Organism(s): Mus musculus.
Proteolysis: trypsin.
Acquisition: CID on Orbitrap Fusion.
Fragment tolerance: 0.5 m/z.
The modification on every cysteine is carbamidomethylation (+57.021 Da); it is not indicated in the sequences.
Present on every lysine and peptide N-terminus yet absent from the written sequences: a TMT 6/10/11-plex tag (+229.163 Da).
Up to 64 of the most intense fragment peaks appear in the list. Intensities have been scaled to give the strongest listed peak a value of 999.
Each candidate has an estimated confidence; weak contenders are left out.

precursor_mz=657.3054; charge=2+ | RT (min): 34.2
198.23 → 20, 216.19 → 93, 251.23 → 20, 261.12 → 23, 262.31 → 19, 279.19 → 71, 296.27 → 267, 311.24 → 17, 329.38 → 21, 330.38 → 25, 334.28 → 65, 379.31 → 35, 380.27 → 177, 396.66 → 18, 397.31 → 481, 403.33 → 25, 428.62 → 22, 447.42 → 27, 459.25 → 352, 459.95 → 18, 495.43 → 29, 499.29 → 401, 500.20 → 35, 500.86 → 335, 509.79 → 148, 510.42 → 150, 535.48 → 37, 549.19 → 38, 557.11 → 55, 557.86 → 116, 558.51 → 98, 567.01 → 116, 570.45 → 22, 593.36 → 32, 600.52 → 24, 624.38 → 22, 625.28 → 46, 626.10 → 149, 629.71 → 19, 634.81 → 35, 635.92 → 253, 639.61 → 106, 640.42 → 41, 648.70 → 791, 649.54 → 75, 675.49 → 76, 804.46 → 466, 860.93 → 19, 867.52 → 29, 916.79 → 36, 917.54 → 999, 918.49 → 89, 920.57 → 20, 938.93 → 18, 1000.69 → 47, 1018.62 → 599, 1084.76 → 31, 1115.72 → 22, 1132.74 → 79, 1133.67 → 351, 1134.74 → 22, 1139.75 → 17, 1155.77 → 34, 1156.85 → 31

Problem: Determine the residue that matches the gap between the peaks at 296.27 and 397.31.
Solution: The gap is 101.04, which matches threonine (T), residue mass 101.05.

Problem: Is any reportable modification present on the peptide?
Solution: None.

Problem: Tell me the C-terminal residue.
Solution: The residue is tyrosine (Y).

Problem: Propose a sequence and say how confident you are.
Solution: DDGGTEITNY
Assignment confidence: 0.99

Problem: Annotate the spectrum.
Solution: 917.54 is b(7), 648.70 is parent-H2O++, 1018.62 is b(8), 397.31 is y(3), 804.46 is b(6), 499.29 is b(3)-H2O, 296.27 is y(2), 380.27 is y(3)-NH3, 510.42 is y(4), 639.61 is y(5), 918.49 is b(7) iso1, 1132.74 is b(9), 675.49 is b(5), 279.19 is y(2)-NH3, 1000.69 is b(8)-H2O, 640.42 is y(5) iso1, 500.20 is b(3)-H2O iso1, 379.31 is y(3)-H2O, 1115.72 is b(9)-NH3

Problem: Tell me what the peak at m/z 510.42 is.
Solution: mz=510.42; ion=y(4); description=the last 4 residues (ITNY), charge 1+

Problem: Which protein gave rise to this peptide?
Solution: Titin (Ttn, A2ASS6), residues 30556 to 30565.

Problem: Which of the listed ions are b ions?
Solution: b5, b6, b7, b8 and b9.

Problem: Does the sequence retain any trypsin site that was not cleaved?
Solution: Zero.